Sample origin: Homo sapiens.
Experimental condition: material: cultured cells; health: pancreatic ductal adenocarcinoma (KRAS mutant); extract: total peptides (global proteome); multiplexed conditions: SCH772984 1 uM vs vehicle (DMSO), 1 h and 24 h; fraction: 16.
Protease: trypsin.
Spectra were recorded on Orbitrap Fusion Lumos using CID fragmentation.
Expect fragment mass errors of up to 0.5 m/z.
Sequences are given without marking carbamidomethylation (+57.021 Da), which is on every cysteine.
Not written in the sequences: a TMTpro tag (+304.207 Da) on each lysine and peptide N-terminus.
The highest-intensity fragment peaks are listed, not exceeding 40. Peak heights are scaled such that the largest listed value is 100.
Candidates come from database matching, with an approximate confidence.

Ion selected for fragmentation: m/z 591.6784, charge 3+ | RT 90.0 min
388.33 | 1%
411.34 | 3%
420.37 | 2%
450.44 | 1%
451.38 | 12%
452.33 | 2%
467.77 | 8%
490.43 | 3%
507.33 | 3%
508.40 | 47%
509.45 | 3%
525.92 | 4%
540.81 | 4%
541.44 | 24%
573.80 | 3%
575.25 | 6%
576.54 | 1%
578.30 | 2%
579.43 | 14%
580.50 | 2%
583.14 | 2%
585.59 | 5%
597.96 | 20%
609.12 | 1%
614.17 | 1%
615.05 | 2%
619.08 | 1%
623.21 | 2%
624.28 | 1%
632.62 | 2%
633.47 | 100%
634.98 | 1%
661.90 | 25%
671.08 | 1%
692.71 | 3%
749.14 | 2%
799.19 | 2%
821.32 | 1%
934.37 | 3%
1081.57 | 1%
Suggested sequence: ECQVLFLAGK [99%]
PTMs: only the fixed ones
Theoretical neutral mass: 1772.0152 Da
Share of listed intensity explained: 81%
Measured neutral mass: 1772.013 Da
Stretches of unproven order: E1-L5
Assignments: 451.38 [y1 +K], 508.40 [y2 +G], 579.43 [y3 +A], 467.77 [b5(2+)], 1081.57 [b6 +F], 541.44 [b6(2+)], 597.96 [b7(2+) +L], 633.47 [b8(2+) +A], 661.90 [b9(2+) +G], 490.43 [y2-18], 452.33 [y1+i], 509.45 [y2+i], 580.50 [y3+i]